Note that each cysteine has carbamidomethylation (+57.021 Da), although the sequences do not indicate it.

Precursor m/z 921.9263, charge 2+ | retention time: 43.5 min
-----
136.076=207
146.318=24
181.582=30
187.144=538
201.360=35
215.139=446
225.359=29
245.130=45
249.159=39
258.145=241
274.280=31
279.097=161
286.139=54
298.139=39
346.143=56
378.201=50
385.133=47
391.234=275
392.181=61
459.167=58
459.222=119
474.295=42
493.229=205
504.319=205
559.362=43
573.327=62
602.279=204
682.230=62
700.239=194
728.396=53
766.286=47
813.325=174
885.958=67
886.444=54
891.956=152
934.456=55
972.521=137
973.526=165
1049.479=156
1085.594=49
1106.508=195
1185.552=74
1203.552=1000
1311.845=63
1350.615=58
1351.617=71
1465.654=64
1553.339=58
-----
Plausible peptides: {"TLYDFPGN[Deamidated]DAEDLPFK": "confident, 99%"}
Precursor error: +1.1 ppm; Explained intensity: 67%; Protein: Crk-like protein (CRKL, P46109); Taxon: Homo sapiens; Measured neutral mass: 1841.838 Da; Order taken from the database: T1-L2, D9-D12, P14-K16
Peak annotations:
y11: 1203.552
a2: 187.144
b2: 215.139
y3: 391.234
Y immonium: 136.076
y4: 504.319
b4: 493.229
y11(2+): 602.279
y10: 1106.508
internal YD: 279.097
y9: 1049.479
y8-NH3(2+): 459.222
y11-H2O: 1185.552
y12 iso1: 1351.617
y13: 1465.654
internal LYD: 392.181
y12: 1350.615
y8: 934.456
b3: 378.201
internal PGN[Deamidated]D: 385.133
internal FP: 245.130

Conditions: Sample organism: Homo sapiens. Recorded for this sample: run type: fraction series; strain: MHCC97H; material: cells; health: hepatocellular carcinoma; method: Q Exactive, data-dependent LC-MS/MS; fraction: fraction 1. The fragmentation method was HCD.